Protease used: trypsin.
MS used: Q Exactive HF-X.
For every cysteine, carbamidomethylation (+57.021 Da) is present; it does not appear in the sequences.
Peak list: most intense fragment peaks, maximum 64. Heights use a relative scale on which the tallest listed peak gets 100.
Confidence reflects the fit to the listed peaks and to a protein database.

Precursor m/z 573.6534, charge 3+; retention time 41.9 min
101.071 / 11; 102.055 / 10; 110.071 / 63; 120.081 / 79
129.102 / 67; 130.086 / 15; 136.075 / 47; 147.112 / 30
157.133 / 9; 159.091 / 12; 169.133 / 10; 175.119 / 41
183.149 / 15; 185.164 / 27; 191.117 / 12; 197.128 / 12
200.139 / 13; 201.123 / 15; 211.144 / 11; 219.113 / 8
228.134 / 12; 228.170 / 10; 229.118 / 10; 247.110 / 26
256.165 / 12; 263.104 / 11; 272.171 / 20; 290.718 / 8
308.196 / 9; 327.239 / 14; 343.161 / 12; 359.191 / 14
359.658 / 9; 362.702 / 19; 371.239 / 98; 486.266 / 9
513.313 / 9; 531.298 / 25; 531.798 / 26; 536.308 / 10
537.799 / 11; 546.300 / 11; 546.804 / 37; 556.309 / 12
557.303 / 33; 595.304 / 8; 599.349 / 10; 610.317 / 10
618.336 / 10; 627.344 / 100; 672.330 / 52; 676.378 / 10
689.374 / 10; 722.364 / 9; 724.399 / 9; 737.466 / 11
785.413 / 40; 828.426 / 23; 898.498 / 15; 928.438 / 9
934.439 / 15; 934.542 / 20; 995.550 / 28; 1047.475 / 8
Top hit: KNEALAPPLLDADPVR
Posterior probability: 99%
Competing matches: none found
Modifications: none | Formula: C76H127N21O24 | Theoretical neutral mass: 1717.9363 Da | Share of listed intensity explained: 43% | Bond coverage: 10 of 15 | Order not fixed by the main ion series: K1-L5, P14-V15
Fragment matches:
101.071 / 11 <unknown>; 102.055 / 10 <immonium E>; 110.071 / 63 <unknown>; 120.081 / 79 <unknown>
129.102 / 67 <unknown>; 130.086 / 15 <unknown>; 136.075 / 47 <unknown>; 147.112 / 30 <unknown>
157.133 / 9 <unknown>; 159.091 / 12 <unknown>; 169.133 / 10 <unknown>; 175.119 / 41 <y1+>
183.149 / 15 <unknown>; 185.164 / 27 <unknown>; 191.117 / 12 <unknown>; 197.128 / 12 <unknown>
200.139 / 13 <unknown>; 201.123 / 15 <unknown>; 211.144 / 11 <unknown>; 219.113 / 8 <unknown>
228.134 / 12 <unknown>; 228.170 / 10 <unknown>; 229.118 / 10 <unknown>; 247.110 / 26 <unknown>
256.165 / 12 <int ALA>; 263.104 / 11 <unknown>; 272.171 / 20 <unknown>; 290.718 / 8 <unknown>
308.196 / 9 <int PPL>; 327.239 / 14 <unknown>; 343.161 / 12 <unknown>; 359.191 / 14 <unknown>
359.658 / 9 <unknown>; 362.702 / 19 <b7++>; 371.239 / 98 <y3+>; 486.266 / 9 <y4+>
513.313 / 9 <unknown>; 531.298 / 25 <unknown>; 531.798 / 26 <unknown>; 536.308 / 10 <int PPLLD>
537.799 / 11 <y10-H2O++>; 546.300 / 11 <unknown>; 546.804 / 37 <y10++>; 556.309 / 12 <b5+>
557.303 / 33 <y5+>; 595.304 / 8 <unknown>; 599.349 / 10 <a6+>; 610.317 / 10 <b6-NH3+>
618.336 / 10 <unknown>; 627.344 / 100 <b6+>; 672.330 / 52 <y6+>; 676.378 / 10 <unknown>
689.374 / 10 <unknown>; 722.364 / 9 <unknown>; 724.399 / 9 <b7+>; 737.466 / 11 <unknown>
785.413 / 40 <y7+>; 828.426 / 23 <unknown>; 898.498 / 15 <y8+>; 928.438 / 9 <unknown>
934.439 / 15 <unknown>; 934.542 / 20 <b9+>; 995.550 / 28 <y9+>; 1047.475 / 8 <unknown>